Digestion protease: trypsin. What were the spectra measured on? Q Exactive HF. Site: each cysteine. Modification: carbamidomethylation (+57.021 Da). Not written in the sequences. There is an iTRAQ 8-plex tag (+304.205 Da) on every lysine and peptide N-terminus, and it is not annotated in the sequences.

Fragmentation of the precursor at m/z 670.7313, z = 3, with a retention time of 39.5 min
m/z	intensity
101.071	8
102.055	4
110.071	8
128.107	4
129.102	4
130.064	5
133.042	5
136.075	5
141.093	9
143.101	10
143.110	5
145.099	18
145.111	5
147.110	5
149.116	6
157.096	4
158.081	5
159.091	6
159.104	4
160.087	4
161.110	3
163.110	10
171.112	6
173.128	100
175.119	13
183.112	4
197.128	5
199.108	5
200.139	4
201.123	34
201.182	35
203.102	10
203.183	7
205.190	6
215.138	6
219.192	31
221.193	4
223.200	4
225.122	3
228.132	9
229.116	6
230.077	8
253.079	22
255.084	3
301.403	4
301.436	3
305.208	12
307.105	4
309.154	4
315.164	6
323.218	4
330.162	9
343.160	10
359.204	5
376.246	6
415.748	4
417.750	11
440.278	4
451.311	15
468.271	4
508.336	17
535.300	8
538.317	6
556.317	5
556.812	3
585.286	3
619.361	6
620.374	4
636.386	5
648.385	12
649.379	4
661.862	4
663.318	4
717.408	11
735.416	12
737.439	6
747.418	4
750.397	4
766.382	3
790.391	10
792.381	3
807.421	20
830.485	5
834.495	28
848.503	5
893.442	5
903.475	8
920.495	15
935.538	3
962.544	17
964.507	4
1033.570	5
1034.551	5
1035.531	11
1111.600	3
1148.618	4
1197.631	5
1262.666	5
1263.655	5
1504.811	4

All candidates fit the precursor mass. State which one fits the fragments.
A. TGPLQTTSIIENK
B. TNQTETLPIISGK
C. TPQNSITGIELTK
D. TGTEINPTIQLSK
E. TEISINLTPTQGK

Answer: E
b and y ions matched in the spectrum: 1 for A, 2 for B, 1 for C, 2 for D and 13 for E.

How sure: almost certain, 99%
Fragment ions:
Imm-Q	101.07
Imm-E	102.06
tag ion	305.21
y5 2+	417.75
y1	451.31
y6 2+	468.27
y2	508.34
b2	535.30
y3-NH3	619.36
y3	636.39
b3	648.39
b4-H2O	717.41
b4	735.42
y4	737.44
b5-H2O	830.49
y5	834.50
b5	848.50
y6	935.54
b6	962.54